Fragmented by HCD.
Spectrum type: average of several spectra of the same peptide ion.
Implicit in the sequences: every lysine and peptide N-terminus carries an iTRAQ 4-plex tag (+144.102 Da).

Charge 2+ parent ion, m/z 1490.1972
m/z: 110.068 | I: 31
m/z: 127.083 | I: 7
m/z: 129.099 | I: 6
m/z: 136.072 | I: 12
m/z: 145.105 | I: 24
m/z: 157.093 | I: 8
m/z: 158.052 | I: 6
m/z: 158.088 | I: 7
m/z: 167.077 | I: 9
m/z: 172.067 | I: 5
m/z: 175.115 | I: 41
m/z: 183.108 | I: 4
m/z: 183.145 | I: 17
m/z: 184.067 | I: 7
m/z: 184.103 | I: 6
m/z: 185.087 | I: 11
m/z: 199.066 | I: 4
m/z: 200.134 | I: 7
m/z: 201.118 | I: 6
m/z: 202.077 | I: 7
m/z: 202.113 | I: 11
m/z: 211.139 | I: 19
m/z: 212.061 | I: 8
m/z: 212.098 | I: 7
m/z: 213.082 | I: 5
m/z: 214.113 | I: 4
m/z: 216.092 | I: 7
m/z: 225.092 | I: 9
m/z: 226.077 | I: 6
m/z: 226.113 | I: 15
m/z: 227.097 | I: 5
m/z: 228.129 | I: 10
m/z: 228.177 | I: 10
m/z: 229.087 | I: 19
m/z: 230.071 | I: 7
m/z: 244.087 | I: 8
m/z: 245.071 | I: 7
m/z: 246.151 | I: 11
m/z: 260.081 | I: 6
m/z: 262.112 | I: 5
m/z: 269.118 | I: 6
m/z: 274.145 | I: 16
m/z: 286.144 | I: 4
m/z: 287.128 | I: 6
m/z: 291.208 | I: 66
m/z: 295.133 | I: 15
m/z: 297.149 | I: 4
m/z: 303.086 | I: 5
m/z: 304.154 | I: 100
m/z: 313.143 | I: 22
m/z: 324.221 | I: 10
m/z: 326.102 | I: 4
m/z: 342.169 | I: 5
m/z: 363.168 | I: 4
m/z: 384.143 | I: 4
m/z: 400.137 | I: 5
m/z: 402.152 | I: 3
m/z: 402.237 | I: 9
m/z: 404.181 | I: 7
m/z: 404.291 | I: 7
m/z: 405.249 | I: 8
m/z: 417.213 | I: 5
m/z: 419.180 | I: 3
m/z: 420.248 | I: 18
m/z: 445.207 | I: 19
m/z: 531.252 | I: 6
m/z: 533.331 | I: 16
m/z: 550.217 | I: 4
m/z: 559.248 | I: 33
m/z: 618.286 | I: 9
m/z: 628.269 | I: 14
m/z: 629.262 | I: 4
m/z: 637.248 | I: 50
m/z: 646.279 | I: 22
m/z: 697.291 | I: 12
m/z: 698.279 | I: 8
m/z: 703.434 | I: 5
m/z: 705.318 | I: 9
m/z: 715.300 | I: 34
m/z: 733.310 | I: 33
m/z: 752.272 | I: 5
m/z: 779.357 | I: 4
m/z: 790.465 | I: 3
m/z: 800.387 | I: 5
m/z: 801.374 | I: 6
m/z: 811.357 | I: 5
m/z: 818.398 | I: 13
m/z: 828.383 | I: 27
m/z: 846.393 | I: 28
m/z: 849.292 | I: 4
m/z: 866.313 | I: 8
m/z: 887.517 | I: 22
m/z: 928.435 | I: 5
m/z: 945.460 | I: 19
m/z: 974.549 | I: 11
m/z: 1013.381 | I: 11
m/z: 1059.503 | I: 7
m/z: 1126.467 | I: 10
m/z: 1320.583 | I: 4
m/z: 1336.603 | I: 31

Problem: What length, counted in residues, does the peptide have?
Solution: 25 residues in total.

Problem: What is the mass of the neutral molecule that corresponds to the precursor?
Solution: The expression (m/z − 1.00728) × 2 evaluates to 2978.380 Da.

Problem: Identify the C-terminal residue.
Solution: Arginine, i.e. R.

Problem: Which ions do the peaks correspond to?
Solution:
  175.115 y1+ +R
  304.154 y2+ +E
  419.180 y3+ +D
  550.217 y4+ +M
  637.248 y5+ +S
  752.272 y6+ +D
  866.313 y7+ +N
  1013.381 y8+ +F
  1126.467 y9+ +L
  1336.603 y11+ +PI
  274.145 b1+ +E
  445.207 b3+ +GN
  559.248 b4+ +N
  646.279 b5+ +S
  733.310 b6+ +S
  846.393 b7+ +L
  945.460 b8+ +V
  1059.503 b9+ +N
  158.088 y1-NH3+
  286.144 y2-H2O+
  287.128 y2-NH3+
  402.152 y3-NH3+
  849.292 y7-NH3+
  628.269 b5-H2O+
  629.262 b5-NH3+
  715.300 b6-H2O+
  828.383 b7-H2O+
  928.435 b8-NH3+
  246.151 a1+
  417.213 a3+
  531.252 a4+
  618.286 a5+
  705.318 a6+
  818.398 a7+
  172.067 internal GN
  183.108 internal SL-H2O
  183.145 internal IP-CO
  184.067 internal NS-H2O
  200.134 internal NI-CO
  201.118 internal SL
  202.077 internal NS
  211.139 internal IP
  214.113 internal VN
  216.092 internal NE-CO
  226.077 internal NE-H2O
  228.129 internal NI
  229.087 internal NN
  230.071 internal ND
  244.087 internal NE
  245.071 internal DE
  262.112 internal FN
  324.221 internal IPI
  342.169 internal NNI
  145.105 tag ion

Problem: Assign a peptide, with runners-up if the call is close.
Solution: EGNNSSLVNNENNIPILFNDSMDER, probability 99%